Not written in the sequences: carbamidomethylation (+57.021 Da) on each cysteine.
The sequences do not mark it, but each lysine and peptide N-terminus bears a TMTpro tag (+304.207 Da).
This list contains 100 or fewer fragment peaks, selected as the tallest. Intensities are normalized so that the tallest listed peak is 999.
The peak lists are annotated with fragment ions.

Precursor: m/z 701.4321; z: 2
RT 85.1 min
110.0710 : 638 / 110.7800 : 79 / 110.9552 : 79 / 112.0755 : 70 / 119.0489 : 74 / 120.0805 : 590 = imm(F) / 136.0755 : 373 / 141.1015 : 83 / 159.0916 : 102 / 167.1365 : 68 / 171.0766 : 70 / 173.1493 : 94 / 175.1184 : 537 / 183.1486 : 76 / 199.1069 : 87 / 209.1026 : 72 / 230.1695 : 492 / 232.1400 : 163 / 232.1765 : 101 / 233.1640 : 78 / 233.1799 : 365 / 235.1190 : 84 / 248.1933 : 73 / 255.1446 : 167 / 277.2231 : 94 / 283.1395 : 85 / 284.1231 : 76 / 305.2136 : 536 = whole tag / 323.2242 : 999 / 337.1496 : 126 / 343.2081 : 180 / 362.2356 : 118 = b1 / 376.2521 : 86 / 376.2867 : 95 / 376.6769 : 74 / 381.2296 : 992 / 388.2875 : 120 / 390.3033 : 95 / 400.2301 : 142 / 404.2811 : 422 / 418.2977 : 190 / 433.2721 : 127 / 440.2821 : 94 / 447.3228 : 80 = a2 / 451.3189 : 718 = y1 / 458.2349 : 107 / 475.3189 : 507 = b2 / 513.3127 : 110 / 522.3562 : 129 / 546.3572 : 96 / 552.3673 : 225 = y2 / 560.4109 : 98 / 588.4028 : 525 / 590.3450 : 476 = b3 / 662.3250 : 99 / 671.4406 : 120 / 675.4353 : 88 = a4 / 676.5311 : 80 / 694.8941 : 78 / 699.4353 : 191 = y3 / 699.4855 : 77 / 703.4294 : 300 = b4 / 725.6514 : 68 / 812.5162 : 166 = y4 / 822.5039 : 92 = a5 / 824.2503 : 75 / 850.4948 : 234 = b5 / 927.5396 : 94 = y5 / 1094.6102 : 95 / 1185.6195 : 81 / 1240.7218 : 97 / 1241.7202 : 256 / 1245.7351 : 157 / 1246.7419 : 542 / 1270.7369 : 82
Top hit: GIDIFTK
How sure: very high, 99%
Chemical formula: C53[13C]14H110N10[15N]4O17
Monoisotopic mass: 1400.8524 Da
Precursor error: -2.0 ppm
Matched intensity: 29%
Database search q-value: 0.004
Measured neutral mass: 1400.850 Da
Order taken from the database: none

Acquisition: Sample: Homo sapiens. The digestion used trypsin. Instrument and fragmentation method: Orbitrap Exploris 480, HCD.